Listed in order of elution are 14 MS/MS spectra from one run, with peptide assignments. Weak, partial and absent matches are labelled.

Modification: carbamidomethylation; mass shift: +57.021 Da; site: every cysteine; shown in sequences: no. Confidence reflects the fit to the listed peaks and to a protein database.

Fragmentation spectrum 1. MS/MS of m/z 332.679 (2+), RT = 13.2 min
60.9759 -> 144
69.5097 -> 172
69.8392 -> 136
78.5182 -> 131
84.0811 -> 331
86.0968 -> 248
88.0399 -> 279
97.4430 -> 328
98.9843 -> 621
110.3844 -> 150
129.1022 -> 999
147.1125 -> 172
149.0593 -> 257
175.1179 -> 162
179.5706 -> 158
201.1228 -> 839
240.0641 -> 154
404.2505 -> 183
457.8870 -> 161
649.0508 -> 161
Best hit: unassigned

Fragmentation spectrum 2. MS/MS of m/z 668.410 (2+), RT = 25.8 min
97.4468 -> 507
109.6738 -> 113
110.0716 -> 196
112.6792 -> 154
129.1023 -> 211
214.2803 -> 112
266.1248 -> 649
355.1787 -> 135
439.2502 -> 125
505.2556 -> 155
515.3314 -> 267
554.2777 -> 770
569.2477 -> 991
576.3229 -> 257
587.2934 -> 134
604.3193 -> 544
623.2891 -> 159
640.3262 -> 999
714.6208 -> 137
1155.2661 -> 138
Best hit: not identified

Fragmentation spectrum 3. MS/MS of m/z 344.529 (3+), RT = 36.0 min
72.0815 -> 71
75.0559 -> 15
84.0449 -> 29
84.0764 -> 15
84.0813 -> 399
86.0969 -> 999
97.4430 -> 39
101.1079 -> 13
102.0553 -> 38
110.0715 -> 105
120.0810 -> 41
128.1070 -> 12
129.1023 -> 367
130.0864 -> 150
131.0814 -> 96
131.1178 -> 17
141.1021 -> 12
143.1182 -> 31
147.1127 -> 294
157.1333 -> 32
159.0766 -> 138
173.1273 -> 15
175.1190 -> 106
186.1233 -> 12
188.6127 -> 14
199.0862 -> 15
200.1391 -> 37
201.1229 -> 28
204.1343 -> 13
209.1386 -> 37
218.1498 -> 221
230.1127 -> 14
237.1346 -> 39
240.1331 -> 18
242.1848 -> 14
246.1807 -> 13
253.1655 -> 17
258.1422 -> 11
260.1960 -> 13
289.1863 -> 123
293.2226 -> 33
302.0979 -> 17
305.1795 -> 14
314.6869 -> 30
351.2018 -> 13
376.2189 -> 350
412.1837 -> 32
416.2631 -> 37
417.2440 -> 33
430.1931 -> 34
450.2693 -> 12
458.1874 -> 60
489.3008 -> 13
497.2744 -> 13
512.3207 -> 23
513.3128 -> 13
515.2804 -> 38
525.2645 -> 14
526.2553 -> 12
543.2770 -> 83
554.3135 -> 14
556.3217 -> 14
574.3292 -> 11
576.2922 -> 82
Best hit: KLSEGLEGAK
Confidence: 70%
Alternatives: SADGVIVSGVK [10%]; other [20%]
Fragment matches for the leading candidate: 84.0449 -> E-H2O immonium; 84.0813 -> K-NH3 immonium; 86.0969 -> L/I immonium; 101.1079 -> a1; 102.0553 -> E immonium; 129.1023 -> y1-H2O; 130.0864 -> y1-NH3; 147.1127 -> y1; 200.1391 -> y2-H2O; 201.1229 -> y2-NH3; 218.1498 -> y2; 242.1848 -> b2; 258.1422 -> b5++; 314.6869 -> b6++; 497.2744 -> b5-H2O; 515.2804 -> b5; 574.3292 -> y6

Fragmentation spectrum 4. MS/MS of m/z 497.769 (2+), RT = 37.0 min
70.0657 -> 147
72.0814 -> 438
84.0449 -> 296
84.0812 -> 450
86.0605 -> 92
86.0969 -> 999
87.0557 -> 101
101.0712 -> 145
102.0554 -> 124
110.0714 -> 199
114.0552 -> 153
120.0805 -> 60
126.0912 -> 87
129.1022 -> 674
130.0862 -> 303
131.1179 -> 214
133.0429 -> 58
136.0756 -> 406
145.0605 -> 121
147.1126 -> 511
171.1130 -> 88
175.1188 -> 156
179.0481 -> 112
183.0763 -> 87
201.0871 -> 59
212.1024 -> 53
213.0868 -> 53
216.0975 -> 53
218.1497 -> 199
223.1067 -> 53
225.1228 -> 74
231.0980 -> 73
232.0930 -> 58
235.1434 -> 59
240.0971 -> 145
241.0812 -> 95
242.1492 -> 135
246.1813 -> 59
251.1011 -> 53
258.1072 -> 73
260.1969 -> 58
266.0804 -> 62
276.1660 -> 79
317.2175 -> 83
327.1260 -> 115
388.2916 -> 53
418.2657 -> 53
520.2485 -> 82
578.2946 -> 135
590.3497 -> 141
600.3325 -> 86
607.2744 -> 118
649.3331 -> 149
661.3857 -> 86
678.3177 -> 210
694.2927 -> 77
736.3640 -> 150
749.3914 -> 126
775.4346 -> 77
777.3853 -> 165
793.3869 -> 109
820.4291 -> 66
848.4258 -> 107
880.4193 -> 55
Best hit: RTFDSAVAK
Confidence: 80%
Alternatives: other [20%]
Fragment matches: 72.0814 -> V immonium; 84.0812 -> K-NH3 immonium; 120.0805 -> F immonium; 129.1022 -> y1-H2O; 130.0862 -> y1-NH3; 147.1126 -> y1; 218.1497 -> y2; 242.1492 -> internal-AVA; 317.2175 -> y3; 520.2485 -> b4; 607.2744 -> b5; 678.3177 -> b6; 749.3914 -> a7; 777.3853 -> b7; 820.4291 -> y8-H2O; 848.4258 -> b8

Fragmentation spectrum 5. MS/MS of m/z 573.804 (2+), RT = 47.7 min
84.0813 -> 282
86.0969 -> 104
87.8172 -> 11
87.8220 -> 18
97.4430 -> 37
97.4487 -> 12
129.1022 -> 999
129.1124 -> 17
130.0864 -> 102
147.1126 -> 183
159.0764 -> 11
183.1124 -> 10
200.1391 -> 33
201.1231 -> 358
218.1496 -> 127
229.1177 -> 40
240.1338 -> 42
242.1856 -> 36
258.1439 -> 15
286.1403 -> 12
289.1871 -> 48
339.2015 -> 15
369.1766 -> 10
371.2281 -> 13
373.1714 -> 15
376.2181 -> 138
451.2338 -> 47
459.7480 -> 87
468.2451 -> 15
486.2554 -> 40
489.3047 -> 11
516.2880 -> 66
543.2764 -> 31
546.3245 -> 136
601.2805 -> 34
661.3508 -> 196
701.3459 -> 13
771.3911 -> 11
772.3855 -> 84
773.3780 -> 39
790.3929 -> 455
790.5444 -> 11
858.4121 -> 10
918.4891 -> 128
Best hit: not identified

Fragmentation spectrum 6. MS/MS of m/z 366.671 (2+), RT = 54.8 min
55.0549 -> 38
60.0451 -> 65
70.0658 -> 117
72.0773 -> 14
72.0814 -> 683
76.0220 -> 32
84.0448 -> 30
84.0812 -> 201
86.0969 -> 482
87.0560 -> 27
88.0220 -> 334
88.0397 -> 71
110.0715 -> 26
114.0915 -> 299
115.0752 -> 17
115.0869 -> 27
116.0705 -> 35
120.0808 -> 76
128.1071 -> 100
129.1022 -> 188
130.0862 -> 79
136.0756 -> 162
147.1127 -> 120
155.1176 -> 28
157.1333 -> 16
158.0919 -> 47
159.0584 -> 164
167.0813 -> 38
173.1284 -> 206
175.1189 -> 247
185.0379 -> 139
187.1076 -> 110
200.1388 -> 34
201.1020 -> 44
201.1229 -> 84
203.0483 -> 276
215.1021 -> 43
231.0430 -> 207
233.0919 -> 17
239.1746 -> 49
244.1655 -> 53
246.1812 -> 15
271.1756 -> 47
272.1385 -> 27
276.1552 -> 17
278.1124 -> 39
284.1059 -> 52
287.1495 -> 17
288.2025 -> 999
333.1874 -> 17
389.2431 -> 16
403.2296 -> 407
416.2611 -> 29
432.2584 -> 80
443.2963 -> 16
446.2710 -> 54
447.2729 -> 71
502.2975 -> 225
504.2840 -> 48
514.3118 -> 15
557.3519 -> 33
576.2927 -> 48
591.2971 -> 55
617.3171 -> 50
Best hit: unassigned

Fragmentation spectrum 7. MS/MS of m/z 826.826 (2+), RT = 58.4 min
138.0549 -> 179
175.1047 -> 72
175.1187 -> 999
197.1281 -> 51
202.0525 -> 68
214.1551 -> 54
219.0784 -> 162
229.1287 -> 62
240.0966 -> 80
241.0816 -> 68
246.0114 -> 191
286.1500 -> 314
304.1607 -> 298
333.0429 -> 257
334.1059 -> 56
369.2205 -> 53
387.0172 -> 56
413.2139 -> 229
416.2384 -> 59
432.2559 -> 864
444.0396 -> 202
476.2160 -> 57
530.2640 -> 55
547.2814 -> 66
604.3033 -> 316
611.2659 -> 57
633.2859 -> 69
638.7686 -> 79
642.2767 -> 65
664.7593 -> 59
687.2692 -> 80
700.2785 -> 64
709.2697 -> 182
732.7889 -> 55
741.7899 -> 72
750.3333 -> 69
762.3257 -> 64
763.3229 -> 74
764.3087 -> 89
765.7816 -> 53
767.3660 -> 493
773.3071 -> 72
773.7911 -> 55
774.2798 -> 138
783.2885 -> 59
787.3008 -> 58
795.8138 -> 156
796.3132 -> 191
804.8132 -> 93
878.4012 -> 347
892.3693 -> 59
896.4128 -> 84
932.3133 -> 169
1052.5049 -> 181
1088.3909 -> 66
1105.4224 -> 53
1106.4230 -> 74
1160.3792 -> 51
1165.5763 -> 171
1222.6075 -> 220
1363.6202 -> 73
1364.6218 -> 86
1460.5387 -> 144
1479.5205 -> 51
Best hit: no confident match

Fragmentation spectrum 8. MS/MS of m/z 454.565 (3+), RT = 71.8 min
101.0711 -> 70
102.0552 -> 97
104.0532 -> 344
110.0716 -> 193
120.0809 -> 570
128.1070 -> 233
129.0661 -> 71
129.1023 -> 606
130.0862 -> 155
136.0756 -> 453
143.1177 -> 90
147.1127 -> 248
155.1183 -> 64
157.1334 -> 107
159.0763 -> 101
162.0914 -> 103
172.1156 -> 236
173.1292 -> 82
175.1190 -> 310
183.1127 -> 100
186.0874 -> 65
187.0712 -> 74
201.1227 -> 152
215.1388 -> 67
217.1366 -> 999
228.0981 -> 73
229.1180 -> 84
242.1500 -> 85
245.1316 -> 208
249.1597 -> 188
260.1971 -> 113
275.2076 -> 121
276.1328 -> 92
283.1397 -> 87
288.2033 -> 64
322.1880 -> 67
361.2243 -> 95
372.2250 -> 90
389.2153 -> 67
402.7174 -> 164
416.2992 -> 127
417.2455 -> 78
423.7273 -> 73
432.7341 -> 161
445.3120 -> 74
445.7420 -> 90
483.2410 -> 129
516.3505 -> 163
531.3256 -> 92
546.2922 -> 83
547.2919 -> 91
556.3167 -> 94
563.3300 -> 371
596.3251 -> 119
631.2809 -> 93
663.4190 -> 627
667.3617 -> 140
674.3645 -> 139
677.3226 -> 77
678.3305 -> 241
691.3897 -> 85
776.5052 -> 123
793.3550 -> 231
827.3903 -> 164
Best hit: unidentified

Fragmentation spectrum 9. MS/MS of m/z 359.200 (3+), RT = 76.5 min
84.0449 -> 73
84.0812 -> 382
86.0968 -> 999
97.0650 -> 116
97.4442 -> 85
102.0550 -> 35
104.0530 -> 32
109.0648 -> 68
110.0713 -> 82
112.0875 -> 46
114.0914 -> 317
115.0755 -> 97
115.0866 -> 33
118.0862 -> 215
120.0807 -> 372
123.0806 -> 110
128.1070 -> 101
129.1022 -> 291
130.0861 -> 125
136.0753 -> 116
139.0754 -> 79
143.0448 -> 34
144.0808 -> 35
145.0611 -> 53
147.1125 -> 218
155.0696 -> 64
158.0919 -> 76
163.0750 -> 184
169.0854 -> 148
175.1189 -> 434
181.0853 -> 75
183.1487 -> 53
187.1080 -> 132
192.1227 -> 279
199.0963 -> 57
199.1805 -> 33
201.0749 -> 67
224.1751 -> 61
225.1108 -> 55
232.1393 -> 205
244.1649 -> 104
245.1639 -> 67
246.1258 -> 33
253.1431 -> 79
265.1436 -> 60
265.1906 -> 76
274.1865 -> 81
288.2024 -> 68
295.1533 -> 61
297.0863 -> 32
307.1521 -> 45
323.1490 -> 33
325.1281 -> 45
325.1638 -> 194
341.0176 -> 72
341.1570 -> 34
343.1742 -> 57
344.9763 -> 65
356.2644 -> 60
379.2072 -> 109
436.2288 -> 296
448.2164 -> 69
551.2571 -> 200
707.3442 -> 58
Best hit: none found

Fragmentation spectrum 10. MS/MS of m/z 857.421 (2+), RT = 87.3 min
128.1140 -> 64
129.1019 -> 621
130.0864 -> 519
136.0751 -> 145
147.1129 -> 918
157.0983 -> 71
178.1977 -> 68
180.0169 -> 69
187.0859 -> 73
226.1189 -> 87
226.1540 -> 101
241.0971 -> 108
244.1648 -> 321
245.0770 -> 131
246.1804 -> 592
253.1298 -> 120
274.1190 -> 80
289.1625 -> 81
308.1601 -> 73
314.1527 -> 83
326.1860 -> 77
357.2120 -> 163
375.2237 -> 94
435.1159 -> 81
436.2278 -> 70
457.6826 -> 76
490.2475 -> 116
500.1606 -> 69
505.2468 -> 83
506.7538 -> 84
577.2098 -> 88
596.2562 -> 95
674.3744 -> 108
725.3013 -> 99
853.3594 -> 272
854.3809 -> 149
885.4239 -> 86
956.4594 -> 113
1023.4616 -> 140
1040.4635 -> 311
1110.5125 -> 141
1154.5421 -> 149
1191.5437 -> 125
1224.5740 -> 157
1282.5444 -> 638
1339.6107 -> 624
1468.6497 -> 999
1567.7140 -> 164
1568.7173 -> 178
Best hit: no reliable match

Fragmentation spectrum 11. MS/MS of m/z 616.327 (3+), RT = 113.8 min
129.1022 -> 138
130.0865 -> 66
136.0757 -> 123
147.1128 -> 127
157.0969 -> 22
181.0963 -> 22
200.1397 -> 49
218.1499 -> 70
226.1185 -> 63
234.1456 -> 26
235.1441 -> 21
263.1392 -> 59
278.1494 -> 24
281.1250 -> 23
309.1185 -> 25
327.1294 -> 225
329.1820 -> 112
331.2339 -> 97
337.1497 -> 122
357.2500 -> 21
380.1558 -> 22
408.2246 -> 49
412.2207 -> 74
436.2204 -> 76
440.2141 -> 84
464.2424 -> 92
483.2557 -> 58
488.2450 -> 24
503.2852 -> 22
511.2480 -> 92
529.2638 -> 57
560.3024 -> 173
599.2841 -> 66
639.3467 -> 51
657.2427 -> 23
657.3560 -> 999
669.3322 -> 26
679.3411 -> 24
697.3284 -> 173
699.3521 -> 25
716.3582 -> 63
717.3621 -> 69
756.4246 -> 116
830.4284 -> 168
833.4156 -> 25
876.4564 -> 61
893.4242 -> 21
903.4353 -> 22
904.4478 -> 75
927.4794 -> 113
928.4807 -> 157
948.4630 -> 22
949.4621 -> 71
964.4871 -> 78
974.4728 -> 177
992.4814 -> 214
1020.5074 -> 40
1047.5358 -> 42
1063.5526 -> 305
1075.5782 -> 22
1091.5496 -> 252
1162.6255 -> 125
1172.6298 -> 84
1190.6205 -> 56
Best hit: unassigned

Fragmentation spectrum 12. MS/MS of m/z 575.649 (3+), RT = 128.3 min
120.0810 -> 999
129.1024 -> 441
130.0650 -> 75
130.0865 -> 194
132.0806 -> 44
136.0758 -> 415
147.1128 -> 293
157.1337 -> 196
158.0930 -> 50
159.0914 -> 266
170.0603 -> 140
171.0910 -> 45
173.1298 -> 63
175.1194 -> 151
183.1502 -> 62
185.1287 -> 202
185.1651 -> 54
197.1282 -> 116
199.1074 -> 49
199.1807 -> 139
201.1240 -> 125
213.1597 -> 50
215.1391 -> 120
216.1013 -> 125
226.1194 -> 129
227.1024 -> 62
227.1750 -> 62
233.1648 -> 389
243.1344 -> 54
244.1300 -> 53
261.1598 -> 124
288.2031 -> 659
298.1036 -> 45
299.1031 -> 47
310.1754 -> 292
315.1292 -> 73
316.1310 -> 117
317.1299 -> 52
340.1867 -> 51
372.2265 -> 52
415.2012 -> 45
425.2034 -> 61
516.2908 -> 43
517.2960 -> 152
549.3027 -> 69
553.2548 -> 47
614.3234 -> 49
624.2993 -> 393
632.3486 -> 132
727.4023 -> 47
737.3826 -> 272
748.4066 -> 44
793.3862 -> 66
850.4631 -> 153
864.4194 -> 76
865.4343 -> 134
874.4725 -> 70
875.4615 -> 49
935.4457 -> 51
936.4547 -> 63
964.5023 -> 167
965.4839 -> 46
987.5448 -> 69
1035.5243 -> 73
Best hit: unknown

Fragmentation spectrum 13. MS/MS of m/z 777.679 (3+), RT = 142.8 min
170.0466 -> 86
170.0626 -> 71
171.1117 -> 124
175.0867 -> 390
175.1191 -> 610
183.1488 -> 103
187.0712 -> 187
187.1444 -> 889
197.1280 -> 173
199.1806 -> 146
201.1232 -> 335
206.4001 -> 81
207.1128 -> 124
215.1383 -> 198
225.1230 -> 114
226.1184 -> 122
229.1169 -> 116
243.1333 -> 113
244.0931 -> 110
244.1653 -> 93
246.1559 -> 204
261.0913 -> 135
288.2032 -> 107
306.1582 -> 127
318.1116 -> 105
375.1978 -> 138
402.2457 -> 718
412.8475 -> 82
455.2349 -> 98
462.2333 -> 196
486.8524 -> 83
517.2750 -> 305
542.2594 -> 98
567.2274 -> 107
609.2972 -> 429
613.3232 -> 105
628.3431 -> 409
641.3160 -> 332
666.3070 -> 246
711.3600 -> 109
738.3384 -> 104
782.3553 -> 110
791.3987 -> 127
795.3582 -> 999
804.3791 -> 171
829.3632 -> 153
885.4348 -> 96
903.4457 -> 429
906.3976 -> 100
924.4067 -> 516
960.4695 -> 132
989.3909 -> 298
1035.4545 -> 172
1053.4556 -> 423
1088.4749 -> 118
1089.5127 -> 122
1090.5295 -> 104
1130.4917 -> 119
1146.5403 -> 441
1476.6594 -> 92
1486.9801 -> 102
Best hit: no peptide assigned

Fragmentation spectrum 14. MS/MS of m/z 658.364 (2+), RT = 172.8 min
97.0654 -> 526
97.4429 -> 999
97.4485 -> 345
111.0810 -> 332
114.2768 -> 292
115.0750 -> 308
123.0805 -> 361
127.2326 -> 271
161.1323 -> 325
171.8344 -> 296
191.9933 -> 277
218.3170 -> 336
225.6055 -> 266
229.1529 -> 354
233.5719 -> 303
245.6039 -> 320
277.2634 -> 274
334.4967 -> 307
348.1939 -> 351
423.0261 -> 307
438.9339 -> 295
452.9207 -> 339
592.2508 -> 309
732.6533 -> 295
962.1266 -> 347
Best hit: unassigned

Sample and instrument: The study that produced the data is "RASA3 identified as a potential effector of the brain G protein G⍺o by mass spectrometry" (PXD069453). Sample species: Mus musculus. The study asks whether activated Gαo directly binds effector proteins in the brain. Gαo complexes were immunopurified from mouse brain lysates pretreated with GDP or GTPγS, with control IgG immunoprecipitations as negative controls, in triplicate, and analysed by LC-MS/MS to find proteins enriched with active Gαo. Conditions of this sample: material: whole brain lysate immunoprecipitate; treatment: anti-Gαo IP, GDP; dose: 100 µM nucleotide; extract: gel plug in-gel tryptic digest. Enzymatic digestion was performed using trypsin. Peptides were fragmented with HCD and the spectra were recorded on Q Exactive Plus.